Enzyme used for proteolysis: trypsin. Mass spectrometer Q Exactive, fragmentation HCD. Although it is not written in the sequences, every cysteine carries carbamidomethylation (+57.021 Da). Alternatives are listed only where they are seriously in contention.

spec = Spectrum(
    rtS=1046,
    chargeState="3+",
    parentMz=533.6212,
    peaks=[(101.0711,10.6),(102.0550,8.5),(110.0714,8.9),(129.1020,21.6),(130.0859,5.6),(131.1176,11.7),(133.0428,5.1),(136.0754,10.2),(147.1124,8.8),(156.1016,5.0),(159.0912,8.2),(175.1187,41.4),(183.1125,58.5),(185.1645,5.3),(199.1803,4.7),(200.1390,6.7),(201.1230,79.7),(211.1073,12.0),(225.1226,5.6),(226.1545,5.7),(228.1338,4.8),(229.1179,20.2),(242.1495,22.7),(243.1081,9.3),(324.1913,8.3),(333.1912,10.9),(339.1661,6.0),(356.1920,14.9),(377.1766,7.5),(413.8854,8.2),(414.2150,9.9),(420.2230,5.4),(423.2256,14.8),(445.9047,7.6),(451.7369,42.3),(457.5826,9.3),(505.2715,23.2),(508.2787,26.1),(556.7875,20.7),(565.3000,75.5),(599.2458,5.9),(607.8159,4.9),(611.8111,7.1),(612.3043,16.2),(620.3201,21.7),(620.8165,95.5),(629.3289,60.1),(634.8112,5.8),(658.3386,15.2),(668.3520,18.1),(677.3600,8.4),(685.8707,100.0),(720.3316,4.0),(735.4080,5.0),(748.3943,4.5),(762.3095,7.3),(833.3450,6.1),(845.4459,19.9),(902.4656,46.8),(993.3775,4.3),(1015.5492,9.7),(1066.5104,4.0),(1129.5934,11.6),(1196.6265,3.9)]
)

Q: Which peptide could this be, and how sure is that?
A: EVLQNLGPKDKSDR
Posterior probability: 99%

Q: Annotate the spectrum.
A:
m/z 101.0711: immonium Q
m/z 102.0550: a1
m/z 175.1187: y1
m/z 200.1390: int(NL-CO)
m/z 201.1230: a2
m/z 211.1073: b2-H2O
m/z 226.1545: int(PK)
m/z 228.1338: int(NL)
m/z 229.1179: b2
m/z 242.1495: int(LQ)
m/z 243.1081: int(QN)
m/z 324.1913: b3-H2O
m/z 356.1920: int(LQN)
m/z 377.1766: y3
m/z 423.2256: y7++
m/z 451.7369: y8++
m/z 457.5826: y12+++
m/z 505.2715: y4
m/z 508.2787: y9++
m/z 556.7875: y10-NH3++
m/z 565.3000: y10++
m/z 620.3201: y11-H2O++
m/z 620.8165: y11-NH3++
m/z 629.3289: y11++
m/z 677.3600: y12-NH3++
m/z 685.8707: y12++
m/z 735.4080: y13++
m/z 748.3943: y6
m/z 845.4459: y7
m/z 902.4656: y8
m/z 1015.5492: y9
m/z 1129.5934: y10
Likely interfering peptide: QKHVLCAYCYEK [z=3] - y1 147.1124, y4 599.2458, y5 762.3095, y6 833.3450, y7 993.3775